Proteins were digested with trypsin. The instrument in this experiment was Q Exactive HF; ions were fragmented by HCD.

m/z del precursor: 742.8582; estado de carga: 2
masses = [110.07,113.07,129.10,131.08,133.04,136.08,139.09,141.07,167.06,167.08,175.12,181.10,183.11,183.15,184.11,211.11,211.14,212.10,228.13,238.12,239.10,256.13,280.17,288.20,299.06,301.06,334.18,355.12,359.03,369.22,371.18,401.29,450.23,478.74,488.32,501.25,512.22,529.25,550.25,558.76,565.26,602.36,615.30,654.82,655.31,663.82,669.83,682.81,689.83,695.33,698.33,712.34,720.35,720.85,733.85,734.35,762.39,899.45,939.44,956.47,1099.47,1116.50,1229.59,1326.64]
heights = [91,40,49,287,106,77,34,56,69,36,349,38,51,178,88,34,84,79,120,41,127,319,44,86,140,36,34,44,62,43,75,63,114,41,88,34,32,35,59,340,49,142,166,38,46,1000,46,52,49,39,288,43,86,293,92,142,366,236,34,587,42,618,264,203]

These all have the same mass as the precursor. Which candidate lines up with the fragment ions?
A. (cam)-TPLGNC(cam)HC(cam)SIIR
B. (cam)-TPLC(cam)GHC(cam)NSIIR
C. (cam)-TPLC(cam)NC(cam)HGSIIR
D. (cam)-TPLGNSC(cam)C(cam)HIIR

Choice B ((cam)-TPLC(cam)GHC(cam)NSIIR). Matched b and y ions: 12 for A, 19 for B, 15 for C and 11 for D.

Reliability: 0.85
Marked peaks: y11 2+ (663.82), y9 (1116.50), y8 (956.47), y6 (762.39), y1 (175.12), y9 2+ (558.76), b2 (256.13), a1 (131.08), y10 (1229.59), y7 (899.45), y11 (1326.64), int(PL-CO) (183.15), y10 2+ (615.30), prec-NH3 2+ (734.35), y5 (602.36), a2 (228.13), y7 2+ (450.23), imm(C(cam)) (133.04), prec-H2O 2+ (733.85), imm(H) (110.07), y4 (488.32), y2 (288.20), int(PL) (211.14), int(PLC(cam)) (371.18), y3 (401.29), int(PLC(cam)GH) (565.26), y11-NH3 2+ (655.31), int(C(cam)GH) (355.12), b3 (369.22), y9-NH3 (1099.47), b2-H2O (238.12), y8 2+ (478.74), y11-H2O 2+ (654.82), b4 (529.25), a4 (501.25), y8-NH3 (939.44)